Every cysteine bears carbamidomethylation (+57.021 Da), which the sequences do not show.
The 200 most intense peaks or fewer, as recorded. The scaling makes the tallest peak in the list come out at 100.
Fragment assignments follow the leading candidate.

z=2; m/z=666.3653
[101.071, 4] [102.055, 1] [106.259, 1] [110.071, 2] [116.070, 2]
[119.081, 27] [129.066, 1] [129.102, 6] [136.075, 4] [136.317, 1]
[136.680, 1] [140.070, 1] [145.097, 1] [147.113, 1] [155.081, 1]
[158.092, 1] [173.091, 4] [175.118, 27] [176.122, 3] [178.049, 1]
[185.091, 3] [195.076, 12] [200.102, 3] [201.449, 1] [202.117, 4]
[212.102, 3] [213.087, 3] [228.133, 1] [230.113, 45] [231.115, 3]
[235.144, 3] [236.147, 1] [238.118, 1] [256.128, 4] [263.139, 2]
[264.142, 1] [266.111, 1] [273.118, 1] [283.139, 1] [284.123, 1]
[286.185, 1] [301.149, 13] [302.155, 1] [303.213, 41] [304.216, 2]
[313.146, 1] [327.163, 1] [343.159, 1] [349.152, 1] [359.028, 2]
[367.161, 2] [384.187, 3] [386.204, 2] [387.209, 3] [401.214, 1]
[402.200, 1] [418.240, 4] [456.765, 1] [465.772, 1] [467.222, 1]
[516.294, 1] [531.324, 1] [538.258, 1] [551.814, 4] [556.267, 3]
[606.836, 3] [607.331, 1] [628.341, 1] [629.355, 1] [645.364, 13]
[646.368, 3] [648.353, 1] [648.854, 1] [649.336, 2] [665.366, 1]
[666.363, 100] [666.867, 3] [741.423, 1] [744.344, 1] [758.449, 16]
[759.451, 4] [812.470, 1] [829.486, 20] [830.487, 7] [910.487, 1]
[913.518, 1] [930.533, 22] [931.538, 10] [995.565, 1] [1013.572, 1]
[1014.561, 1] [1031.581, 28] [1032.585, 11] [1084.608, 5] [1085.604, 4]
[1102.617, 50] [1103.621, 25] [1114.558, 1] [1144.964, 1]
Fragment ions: 666.363 prec++; 1102.617 y10; 230.113 b2; 303.213 y2; 1031.581 y9; 175.118 y1; 1103.621 y10 isotope; 930.533 y8; 829.486 y7; 758.449 y6; 301.149 b3; 645.364 y5; 1032.585 y9 isotope; 931.538 y8 isotope; 830.487 y7 isotope; 1084.608 y10-H2O; 759.451 y6 isotope; 173.091 internal-AT; 1085.604 y10-H2O isotope; 101.071 imm(Q); 202.117 a2; 418.240 y3; 551.814 y10++; 666.867 prec++ isotope; 384.187 b4-H2O; 646.368 y5 isotope; 176.122 y1 isotope; 231.115 b2 isotope; 213.087 b2-NH3; 212.102 b2-H2O; 556.267 b6-H2O; 200.102 internal-QA; 606.836 y11-H2O++; 304.216 y2 isotope; 1014.561 y9-NH3; 158.092 y1-NH3; 284.123 b3-NH3; 465.772 y8++; 628.341 y5-NH3; 145.097 internal-AT-CO; 302.155 b3 isotope; 516.294 y9++; 155.081 internal-AT-H2O; 286.185 y2-NH3; 343.159 internal-NLD; 283.139 b3-H2O; 1013.572 y9-H2O; 531.324 y4; 741.423 y6-NH3; 228.133 internal-IN; 402.200 b4; 456.765 y8-H2O++; 401.214 y3-NH3
Proposed sequence: TQATTAINLDKR
Posterior probability: 99%
Close rivals: none in contention
Mods: none | Elemental formula: C55H98N18O20 | Monoisotopic mass: 1330.7205 Da | Precursor mass error: -3.3 ppm | Neutral mass: 1330.716 Da | Order taken from the database: T1-Q2

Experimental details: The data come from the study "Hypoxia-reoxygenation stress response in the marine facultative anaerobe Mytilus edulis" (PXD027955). Sample organism: Mytilus edulis. Recorded for this sample: material: digestive gland mitochondria; extract: phosphoprotein enrichment; treatment: normoxic control. Proteins were cut into peptides with trypsin. Instrument of acquisition: Q Exactive.